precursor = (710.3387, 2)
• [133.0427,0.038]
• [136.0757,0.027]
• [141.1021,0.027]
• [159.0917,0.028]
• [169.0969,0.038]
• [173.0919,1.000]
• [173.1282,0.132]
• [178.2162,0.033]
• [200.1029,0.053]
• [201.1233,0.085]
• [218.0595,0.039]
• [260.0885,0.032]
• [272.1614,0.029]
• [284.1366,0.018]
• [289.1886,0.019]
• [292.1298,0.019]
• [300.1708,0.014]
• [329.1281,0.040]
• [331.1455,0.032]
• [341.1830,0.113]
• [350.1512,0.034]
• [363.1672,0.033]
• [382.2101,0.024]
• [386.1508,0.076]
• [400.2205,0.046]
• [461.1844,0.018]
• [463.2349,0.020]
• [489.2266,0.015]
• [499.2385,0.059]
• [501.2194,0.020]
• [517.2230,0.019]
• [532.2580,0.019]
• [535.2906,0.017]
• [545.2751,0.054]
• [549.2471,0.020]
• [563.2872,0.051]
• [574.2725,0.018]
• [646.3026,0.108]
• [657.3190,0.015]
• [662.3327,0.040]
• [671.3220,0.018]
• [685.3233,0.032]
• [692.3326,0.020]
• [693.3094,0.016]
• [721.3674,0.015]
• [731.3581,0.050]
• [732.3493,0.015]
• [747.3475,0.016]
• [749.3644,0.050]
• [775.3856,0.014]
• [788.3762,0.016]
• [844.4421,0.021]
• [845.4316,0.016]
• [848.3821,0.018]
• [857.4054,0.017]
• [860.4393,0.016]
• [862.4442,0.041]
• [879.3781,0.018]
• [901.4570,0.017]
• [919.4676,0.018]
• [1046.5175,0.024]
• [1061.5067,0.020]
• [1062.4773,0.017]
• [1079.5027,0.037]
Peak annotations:
y2 +PG: 173.09
y4 +PA: 341.18
y5 +C[+57.0215]: 501.22
y7 +LG: 671.32
y8 +W: 857.41
b2 +SI: 201.12
b3 +A: 272.16
b4 +Q: 400.22
b5 +Y: 563.29
b6 +W: 749.36
b7 +L: 862.44
b8 +G: 919.47
b9 +C[+57.0215]: 1079.50
b4-H2O: 382.21
b5-H2O: 545.28
b6-H2O: 731.36
b6-NH3: 732.35
b7-H2O: 844.44
b7-NH3: 845.43
b8-H2O: 901.46
b9-H2O: 1061.51
b9-NH3: 1062.48
a2: 173.13
a5: 535.29
a6: 721.37
internal PA-CO: 141.10
internal PA: 169.10
internal AQ: 200.10
internal GC[+57.0215]: 218.06
internal QY: 292.13
internal WL: 300.17
internal C[+57.0215]PA: 329.13
internal LGC[+57.0215]: 331.15
internal YW: 350.15
internal AQY: 363.17
internal GC[+57.0215]PA: 386.15
internal YWL: 463.23
internal WLGC[+57.0215]: 517.22
internal AQYW: 549.25
imm. C(cam): 133.04
imm. Y: 136.08
imm. W: 159.09
Best match: SIAQYWLGC[+57.0215]PAPG
Conf.: confident, 99%
Runners-up: none
Modified residues: carbamidomethylation on C9; Chemical formula: C65H94N16O18S; Calculated mass: 1418.6653 Da; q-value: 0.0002; Organism: Homo sapiens; Observed mass: 1418.663 Da; Residues whose order the peaks leave open: S1-I2, P10-A11, P12-G13

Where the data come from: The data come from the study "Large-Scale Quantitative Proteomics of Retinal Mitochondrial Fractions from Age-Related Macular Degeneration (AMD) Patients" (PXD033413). Sample from Homo sapiens. Sample details: material: retinal pigment epithelium, organelle-enriched fraction; clinical group: no AMD (Minnesota Grading System stage 1). Enzymatic digestion was performed using trypsin. Data were collected on Orbitrap Fusion Lumos.